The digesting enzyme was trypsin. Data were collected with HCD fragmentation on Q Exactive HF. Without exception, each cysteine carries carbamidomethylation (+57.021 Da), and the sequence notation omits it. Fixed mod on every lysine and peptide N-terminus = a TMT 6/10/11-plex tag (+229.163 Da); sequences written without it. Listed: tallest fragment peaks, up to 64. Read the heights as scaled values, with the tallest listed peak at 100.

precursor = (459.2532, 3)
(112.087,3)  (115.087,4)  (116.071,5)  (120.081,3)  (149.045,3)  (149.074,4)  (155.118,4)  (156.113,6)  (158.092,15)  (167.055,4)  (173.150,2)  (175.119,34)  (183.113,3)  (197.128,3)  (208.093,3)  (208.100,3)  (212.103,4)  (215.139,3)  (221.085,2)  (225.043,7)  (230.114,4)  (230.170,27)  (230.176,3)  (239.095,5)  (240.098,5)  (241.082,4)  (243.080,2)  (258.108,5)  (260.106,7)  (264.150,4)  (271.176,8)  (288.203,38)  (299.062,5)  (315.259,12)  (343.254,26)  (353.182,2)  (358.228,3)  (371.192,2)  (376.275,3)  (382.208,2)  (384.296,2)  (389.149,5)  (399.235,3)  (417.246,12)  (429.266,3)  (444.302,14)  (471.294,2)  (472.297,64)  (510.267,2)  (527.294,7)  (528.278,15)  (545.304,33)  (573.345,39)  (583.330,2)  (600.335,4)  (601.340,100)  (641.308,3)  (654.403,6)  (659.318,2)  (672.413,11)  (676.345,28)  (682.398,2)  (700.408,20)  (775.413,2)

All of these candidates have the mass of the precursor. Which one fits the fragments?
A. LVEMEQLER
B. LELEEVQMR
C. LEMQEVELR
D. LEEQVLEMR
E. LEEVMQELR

Answer: E
Matched b and y fragment ions: 4 for A, 3 for B, 5 for C, 5 for D and 10 for E.

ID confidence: firm
Fragment ions: {"y1": 175.12, "y2": 288.20, "y3": 417.25, "y4": 545.30, "y5": 676.35, "y6": 775.41, "b1": 343.25, "b2": 472.30, "b3": 601.34, "b4": 700.41, "y1-NH3": 158.09, "y2-NH3": 271.18, "y3-H2O": 399.24, "y4-H2O": 527.29, "y4-NH3": 528.28, "y4-H2O 2+": 264.15, "y5-NH3": 659.32, "b3-H2O": 583.33, "b4-H2O": 682.40, "a1": 315.26, "a2": 444.30, "a3": 573.35, "a4": 672.41, "internal-QE-CO": 230.11, "internal-QE-H2O": 240.10, "internal-QE": 258.11, "internal-MQ": 260.11, "internal-QEL-H2O": 353.18, "internal-QEL": 371.19, "internal-MQE": 389.15, "imm. R-NH3": 112.09, "cleaved tag": 230.17}